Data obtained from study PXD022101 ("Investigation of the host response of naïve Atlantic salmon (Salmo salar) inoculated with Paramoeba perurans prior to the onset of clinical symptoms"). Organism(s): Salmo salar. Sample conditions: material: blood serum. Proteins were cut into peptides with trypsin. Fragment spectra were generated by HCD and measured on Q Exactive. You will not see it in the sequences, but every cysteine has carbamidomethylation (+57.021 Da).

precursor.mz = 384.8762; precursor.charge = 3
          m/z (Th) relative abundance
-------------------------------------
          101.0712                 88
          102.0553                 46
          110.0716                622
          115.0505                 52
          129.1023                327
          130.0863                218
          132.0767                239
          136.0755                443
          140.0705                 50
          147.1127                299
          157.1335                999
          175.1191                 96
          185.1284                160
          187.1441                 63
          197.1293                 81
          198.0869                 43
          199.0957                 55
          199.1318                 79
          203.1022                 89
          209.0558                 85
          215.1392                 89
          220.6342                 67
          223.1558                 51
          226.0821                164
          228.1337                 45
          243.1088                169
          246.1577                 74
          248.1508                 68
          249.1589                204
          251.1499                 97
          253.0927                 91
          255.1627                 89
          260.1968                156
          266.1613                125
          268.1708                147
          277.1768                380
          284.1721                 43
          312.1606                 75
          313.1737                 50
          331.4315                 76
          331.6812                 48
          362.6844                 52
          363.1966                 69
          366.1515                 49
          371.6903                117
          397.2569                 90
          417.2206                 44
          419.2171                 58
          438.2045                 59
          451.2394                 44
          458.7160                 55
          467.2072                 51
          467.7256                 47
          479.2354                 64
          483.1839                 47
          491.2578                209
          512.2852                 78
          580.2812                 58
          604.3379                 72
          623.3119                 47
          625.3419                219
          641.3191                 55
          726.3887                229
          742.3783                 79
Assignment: ALNQTGGNHIK, high, 99%
Modifications: none
Formula: C48H81N17O16
Mass error: +1.8 ppm
Intensity explained: 44%
Cleavages seen: 6 of 10
Labelled peaks:
- 157.13: a2
- 110.07: immonium H
- 129.10: y1-H2O
- 147.11: y1
- 726.39: y7
- 625.34: y6
- 130.09: y1-NH3
- 185.13: b2
- 260.20: y2
- 397.26: y3
- 101.07: immonium Q
- 199.13: y3^2
- 438.20: b9-H2O^2
- 419.22: y8-NH3^2
- 313.17: y6^2
- 366.15: internal-GGNH